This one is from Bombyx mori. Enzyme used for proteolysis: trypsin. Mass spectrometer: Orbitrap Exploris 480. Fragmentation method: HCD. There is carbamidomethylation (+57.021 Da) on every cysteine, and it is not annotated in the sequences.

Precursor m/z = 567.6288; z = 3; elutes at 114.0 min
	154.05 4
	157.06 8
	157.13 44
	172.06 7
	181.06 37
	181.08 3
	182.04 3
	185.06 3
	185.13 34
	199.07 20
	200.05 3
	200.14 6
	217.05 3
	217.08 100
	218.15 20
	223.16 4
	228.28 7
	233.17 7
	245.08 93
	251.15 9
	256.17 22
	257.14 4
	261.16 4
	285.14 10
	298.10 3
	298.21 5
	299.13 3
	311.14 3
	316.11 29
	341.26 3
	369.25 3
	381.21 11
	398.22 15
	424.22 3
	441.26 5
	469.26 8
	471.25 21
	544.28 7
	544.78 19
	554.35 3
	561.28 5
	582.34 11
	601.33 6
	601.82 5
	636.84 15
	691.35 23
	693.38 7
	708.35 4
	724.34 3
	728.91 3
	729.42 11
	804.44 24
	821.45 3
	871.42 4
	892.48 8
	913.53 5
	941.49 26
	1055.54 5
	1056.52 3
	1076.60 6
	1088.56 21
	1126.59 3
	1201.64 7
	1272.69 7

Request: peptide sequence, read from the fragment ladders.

The precursor m/z of 567.6288 at charge 3+ translates to a neutral mass of 1699.865 Da.

y ladder as read from the C-terminus, with water plus a proton (19.018) as the base:
y2 218.15: +199.13 = perhaps A + K (order unknown)
y3 381.21: +163.06 = Y
y4 544.28: +163.07 = Y
y5 691.35: +147.07 = F
y6 804.44: +113.09 = L/I
y7 941.49: +137.05 = H
y8 1088.56: +147.07 = F
y9 1201.64: +113.08 = L/I
y10 1272.69: +71.05 = A
Between the last y ion and the whole peptide (MH+): 428.18 = a gap, not read here

b ladder, starting at 1.007 for a proton, read from the N-terminus:
b2 245.08: +244.07 = perhaps D + E, or M(+15.99) + P (order unknown)
b3 316.11: +71.03 = A

Between the cleavages of b 316.11 and y 1272.69, by the precursor mass: 113.08 = L/I

So far the sequence reads [gap 244.07]ALALFHLFYY[gap 199.13], with masses in place of the unread parts. L = Leu or Ile.

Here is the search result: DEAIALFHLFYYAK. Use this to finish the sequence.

The gap of 244.07 is DE, calculated 244.070.
The gap of 199.13 is AK, calculated 199.132.
Peptide mass: 1699.861 Da (calculated).

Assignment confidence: 99%
Fragment ions: int AI-CO 157.13; int AI 185.13; y2-H2O 200.14; a2 217.08; y2 218.15; int HL-CO 223.16; int LF-CO 233.17; b2 245.08; int HL 251.15; int AIA 256.17; int FH-CO 257.14; int LF 261.16; int FH 285.14; b3-H2O 298.10; int IAL 298.21; int FY 311.14; b3 316.11; int AIAL 369.25; y3 381.21; int LFH 398.22; int ALFH 469.26; y7++ 471.25; y4 544.28; y8++ 544.78; int HLFY 561.28; y9++ 601.33; y10++ 636.84; y5 691.35; y11++ 693.38; y12++ 728.91; y6 804.44; y7 941.49; y8 1088.56; y9 1201.64; y10 1272.69